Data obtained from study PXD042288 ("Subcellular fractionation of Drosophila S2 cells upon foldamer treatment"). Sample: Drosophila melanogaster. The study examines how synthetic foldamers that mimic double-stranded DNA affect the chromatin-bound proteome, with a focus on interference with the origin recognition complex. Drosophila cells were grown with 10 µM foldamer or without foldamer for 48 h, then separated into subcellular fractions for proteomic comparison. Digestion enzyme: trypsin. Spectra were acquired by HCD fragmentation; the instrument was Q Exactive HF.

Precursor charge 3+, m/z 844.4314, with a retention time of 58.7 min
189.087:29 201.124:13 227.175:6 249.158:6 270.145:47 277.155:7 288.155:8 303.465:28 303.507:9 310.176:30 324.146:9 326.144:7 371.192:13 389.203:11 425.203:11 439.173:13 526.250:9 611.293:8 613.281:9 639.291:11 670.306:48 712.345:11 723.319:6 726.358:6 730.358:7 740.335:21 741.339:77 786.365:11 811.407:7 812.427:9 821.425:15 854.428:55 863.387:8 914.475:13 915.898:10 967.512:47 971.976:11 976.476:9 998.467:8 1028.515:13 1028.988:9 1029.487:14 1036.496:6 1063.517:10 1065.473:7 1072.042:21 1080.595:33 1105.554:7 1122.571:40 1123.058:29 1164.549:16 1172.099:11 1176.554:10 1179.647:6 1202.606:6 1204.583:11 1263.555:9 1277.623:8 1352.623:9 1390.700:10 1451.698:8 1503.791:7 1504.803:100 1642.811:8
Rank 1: STVTSLDWHPNNVLLLAGSTDYK
Confidence: near certain, 99%
Calculated monoisotopic mass: 2530.2704 Da
Mass error: +0.8 ppm
Share of listed intensity explained: 71%
Bonds covered: 18 of 22
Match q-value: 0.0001
From protein: Actin-related protein 2/3 complex subunit (Arpc1, O97182)
Protein positions: 147-169
Neutral mass: 2530.272 Da
Annotation: y14 at 1504.803, y7 at 741.339, y8 at 854.428, y6 at 670.306, b3-18 at 270.145, y9 at 967.512, y20(2+) at 1122.571, y10 at 1080.595, y2 at 310.176, b2 at 189.087, y19(2+) at 1072.042, y15(2+) at 821.425, b4-18 at 371.192, y16(2+) at 914.475, internal DWH at 439.173, internal TV at 201.124, y18(2+) at 1028.515, y3 at 425.203, y17(2+) at 971.976, b4 at 389.203, y21(2+) at 1172.099, y13-17 at 1390.700, y19-17(2+) at 1063.517, internal WH at 324.146, y4 at 526.250, y15-18(2+) at 812.427, b12 at 1352.623, y5 at 613.281, b3 at 288.155, b13 at 1451.698, internal PNN at 326.144, y7-18 at 723.319, y11 at 1179.647, b13(2+) at 726.358, internal LL at 227.175